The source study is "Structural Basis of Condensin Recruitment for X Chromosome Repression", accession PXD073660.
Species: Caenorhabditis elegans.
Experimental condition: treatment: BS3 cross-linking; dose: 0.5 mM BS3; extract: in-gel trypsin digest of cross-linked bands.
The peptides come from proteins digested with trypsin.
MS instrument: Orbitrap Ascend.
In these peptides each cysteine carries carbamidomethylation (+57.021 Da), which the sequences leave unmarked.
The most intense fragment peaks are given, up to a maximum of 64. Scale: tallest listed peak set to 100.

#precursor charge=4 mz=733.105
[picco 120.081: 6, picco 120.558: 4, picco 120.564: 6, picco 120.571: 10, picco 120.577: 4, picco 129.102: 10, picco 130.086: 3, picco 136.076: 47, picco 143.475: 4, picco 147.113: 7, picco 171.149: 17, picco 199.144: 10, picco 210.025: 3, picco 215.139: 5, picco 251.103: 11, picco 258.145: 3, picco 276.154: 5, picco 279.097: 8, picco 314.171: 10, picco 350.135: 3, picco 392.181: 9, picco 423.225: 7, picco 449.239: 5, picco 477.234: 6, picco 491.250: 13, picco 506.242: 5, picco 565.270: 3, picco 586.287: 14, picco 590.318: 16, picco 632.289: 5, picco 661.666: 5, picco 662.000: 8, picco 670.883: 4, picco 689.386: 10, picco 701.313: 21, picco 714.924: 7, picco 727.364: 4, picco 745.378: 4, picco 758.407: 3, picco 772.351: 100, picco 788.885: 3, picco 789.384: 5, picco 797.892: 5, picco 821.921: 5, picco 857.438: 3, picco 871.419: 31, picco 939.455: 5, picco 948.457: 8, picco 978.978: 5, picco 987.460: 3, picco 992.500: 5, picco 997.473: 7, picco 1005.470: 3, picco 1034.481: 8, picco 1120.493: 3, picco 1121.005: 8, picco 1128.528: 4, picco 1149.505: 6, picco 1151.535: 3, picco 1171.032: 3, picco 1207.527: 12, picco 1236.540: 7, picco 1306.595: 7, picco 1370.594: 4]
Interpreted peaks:
y1 +K: 147.113
y2 +E: 276.154
y3 +F: 423.225
y4 +Y: 586.287
y5 +D: 701.313
y6 +A: 772.351
y7 +V: 871.419
y8 +Y: 1034.481
y9 +D: 1149.505
y10 +S: 1236.540
y18²⁺: 997.473
y20²⁺ +SC: 1121.005
b2 +VV: 199.144
b3 +D: 314.171
b4 +Y: 477.234
b5 +L: 590.318
b6 +V: 689.386
b11: 1151.535
b15²⁺: 797.892
b18²⁺ +VSD: 948.457
y1-H2O: 129.102
y1-NH3: 130.086
y2-H2O: 258.145
b7-H2O: 758.407
b9-H2O: 1005.470
b14-H2O²⁺: 745.378
b15-H2O²⁺: 788.885
b15-NH3²⁺: 789.384
b18-H2O²⁺: 939.455
a2: 171.149
a4: 449.239
DY-CO internal: 251.103
DY internal: 279.097
ADY internal: 350.135
DYL internal: 392.181
VDYL internal: 491.250
F immonium: 120.081
Y immonium: 136.076
Top hit: VVDYLVSCSGALKDSVSDYVADYFEK (90%)
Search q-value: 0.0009; From protein: Condensin complex subunit 1 (dpy-28, Q9U2M1); Protein positions: 109-134; Observed mass: 2928.391 Da; Residues the ladder does not order: S7-C8, S9-A11, L12-S15